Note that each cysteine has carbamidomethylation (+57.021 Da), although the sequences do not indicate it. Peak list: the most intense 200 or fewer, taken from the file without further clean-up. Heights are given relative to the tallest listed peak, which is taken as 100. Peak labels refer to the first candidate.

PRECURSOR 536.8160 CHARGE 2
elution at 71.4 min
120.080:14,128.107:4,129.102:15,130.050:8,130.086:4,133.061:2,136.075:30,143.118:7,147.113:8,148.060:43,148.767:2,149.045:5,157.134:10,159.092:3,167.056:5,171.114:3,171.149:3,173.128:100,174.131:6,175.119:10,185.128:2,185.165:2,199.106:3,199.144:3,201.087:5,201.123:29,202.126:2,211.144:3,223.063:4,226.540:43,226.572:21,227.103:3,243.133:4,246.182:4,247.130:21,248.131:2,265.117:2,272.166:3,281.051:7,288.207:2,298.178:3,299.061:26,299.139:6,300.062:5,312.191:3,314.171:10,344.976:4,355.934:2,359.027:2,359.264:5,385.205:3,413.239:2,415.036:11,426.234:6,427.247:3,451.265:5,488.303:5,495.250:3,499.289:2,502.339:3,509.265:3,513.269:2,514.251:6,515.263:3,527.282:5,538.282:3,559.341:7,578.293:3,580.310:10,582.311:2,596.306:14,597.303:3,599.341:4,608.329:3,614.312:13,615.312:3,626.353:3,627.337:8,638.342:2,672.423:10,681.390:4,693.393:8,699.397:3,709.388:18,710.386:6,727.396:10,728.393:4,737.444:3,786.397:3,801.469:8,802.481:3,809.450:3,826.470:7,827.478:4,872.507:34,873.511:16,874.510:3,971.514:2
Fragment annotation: 147.113 is y1, 246.182 is y2, 359.264 is y3, 488.303 is y4, 559.341 is y5, 672.423 is y6, 801.469 is y7, 872.507 is y8, 201.123 is b2, 129.102 is y1-H2O, 130.086 is y1-NH3, 809.450 is b8-H2O, 173.128 is a2, 314.171 is int. AEL, 385.205 is int. AELA, 413.239 is int. VAEL, 174.131 is a2 M+1, 202.126 is b2 M+1, 873.511 is y8 M+1, 874.510 is y8 M+2
Sequence: TVAELAELVK
Estimated confidence: 0.99
Modified residues: none | Monoisotopic mass: 1071.6176 Da | Precursor error: -0.1 ppm | Matched intensity: 34% | Bonds covered: 8 of 9 | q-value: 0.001 | Species: Fervidobacterium changbaicum

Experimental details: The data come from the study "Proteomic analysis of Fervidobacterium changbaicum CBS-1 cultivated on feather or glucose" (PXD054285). Taxon: Fervidobacterium changbaicum. Sample details: strain: CBS-1; genome: CP026721. The digesting enzyme was trypsin. What were the spectra measured on? Orbitrap Exploris 480.